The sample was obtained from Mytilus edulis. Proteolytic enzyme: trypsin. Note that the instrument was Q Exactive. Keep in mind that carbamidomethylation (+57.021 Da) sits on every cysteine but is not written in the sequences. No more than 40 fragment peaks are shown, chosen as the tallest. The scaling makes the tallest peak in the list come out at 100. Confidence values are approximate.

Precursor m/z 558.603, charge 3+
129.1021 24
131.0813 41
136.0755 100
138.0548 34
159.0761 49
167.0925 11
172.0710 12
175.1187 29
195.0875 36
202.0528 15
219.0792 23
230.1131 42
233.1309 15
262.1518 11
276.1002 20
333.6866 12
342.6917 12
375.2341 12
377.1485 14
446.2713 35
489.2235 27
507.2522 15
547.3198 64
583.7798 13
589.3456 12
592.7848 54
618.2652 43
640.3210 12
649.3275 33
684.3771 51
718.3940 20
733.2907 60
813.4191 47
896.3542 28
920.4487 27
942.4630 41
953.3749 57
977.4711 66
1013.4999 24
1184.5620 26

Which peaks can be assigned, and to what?
175.12 = y1; 262.15 = y2; 375.23 = y3; 446.27 = y4; 547.32 = y5; 684.38 = y6; 342.69 = y6 2+; 813.42 = y7; 942.46 = y8; 1013.50 = y9; 507.25 = y9 2+; 1184.56 = y11; 592.78 = y11 2+; 649.33 = y12 2+; 159.08 = b2; 230.11 = b3; 377.15 = b4; 333.69 = y6-H2O 2+; 583.78 = y11-H2O 2+; 640.32 = y12-H2O 2+; 131.08 = a2; 172.07 = int. GN; 219.08 = int. AM[Oxidation]

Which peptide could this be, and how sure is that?
1. SAAM[Oxidation]LGNAEEHTALSR | 0.99

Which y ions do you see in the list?
y1, y2, y3, y4, y5, y6, y7, y8, y9, y11 and y12.

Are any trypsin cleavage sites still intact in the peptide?
The peptide contains none.

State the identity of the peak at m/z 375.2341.
m/z 375.2341: y3, the last 3 residues (LSR), charge 1+.